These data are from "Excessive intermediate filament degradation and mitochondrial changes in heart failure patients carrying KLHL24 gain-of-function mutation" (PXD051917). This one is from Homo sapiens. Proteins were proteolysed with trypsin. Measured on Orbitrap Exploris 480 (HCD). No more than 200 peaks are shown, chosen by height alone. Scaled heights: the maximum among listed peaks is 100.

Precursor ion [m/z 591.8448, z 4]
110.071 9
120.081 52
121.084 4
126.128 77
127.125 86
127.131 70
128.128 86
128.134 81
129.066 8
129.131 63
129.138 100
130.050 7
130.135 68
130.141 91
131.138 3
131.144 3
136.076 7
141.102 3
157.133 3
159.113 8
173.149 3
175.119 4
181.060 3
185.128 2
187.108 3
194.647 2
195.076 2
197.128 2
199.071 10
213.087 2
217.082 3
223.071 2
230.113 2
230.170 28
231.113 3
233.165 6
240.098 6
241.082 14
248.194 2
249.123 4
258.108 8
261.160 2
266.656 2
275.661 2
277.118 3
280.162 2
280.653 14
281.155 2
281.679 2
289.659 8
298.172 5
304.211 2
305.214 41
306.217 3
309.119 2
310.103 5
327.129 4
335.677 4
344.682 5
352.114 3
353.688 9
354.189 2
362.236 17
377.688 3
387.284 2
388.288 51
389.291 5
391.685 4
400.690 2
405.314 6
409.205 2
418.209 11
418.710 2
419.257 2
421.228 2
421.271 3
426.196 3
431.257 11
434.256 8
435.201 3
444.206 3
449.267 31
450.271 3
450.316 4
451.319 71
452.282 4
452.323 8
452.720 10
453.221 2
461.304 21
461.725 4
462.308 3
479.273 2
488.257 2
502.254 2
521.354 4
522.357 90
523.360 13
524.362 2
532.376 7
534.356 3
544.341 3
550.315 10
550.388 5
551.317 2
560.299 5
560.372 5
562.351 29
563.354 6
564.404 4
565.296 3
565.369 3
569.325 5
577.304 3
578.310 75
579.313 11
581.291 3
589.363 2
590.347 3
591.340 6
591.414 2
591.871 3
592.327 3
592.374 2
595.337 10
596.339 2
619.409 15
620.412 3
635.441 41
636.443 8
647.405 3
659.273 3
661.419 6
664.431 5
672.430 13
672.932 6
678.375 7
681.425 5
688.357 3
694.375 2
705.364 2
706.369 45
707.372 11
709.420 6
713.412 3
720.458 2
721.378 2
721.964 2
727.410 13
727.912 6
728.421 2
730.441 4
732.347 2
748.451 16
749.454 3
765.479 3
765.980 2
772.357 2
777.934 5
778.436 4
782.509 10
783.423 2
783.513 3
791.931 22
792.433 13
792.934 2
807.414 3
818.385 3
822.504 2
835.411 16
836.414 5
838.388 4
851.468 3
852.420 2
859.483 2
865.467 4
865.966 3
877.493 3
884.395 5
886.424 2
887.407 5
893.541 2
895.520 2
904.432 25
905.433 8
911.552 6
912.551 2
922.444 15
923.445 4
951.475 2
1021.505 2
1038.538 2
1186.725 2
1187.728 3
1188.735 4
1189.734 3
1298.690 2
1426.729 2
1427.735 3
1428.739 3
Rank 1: [TMTpro]-GSEQESVK[TMTpro]EFLAK[TMTpro] 99%
Chemical formula: C87[13C]21H177N19[15N]6O32; Mass error: -0.7 ppm; Matched intensity: 77%; Cleavages seen: 12 of 12; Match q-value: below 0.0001; Protein match: cAMP-dependent protein kinase catalytic subunit alpha (PRKACA, P17612); Protein positions: 10-22; Neutral mass: 2363.350 Da
Labelled peaks: imm. F 120.081; imm. F 13C 121.084; reporter 126.128; reporter 127.125; reporter 127.131; reporter 128.128; reporter 128.134; reporter 129.131; reporter 129.138; reporter 130.135; reporter 130.141; reporter 131.138; reporter 131.144; int(LA-CO) 157.133; int(SV-CO) 159.113; int(LA) 185.128; int(SV) 187.108; int(SE-H2O) 199.071; int(SE) 217.082; int(EQ-CO) 230.113; int(FL-CO) 233.165; int(EQ-H2O) 240.098; int(EF-CO) 249.123; int(EQ) 258.108; int(FL) 261.160; int(EF) 277.118; tag ion 305.214; tag ion 13C 306.217; b1 362.236; a2 421.271; b2-H2O 431.257; int(QESV) 444.206; b2 449.267; b2 13C 450.271; y1 451.319; y1 13C 452.323; y2 522.357; y2 13C 523.360; y2 13C2 524.362; int(VK[TMTpro]) 532.376; int(K[TMTpro]E-CO) 534.356; int(K[TMTpro]E-H2O) 544.341; a3 550.315; a3 13C 551.317; b3-H2O 560.299; int(K[TMTpro]E) 562.351; int(K[TMTpro]E) 13C 563.354; b3 578.310; b3 13C 579.313; int(SVK[TMTpro]) 619.409; int(SVK[TMTpro]) 13C 620.412; y3 635.441; y3 13C 636.443; int(VK[TMTpro]E) 661.419; y6++ 672.430; y6++ 13C 672.932; a4 678.375; b4-H2O 688.357; b4 706.369; b4 13C 707.372; int(K[TMTpro]EF) 709.420; y7++ 721.964; b8++ 727.410; b8++ 13C 727.912; int(ESVK[TMTpro]) 748.451; int(ESVK[TMTpro]) 13C 749.454; y8++ 765.479; y8++ 13C 765.980; y4 782.509; b9-NH3++ 783.423; y4 13C 783.513; b9++ 791.931; b9++ 13C 792.433; b9++ 13C2 792.934; a5 807.414; b5-NH3 818.385; int(K[TMTpro]EFL) 822.504; b5 835.411; b5 13C 836.414; b10++ 865.467; b10++ 13C 865.966; y5-H2O 893.541; b6-H2O 904.432; b6-H2O 13C 905.433; y5 911.552; y5 13C 912.551; b6 922.444; b6 13C 923.445; b7 1021.505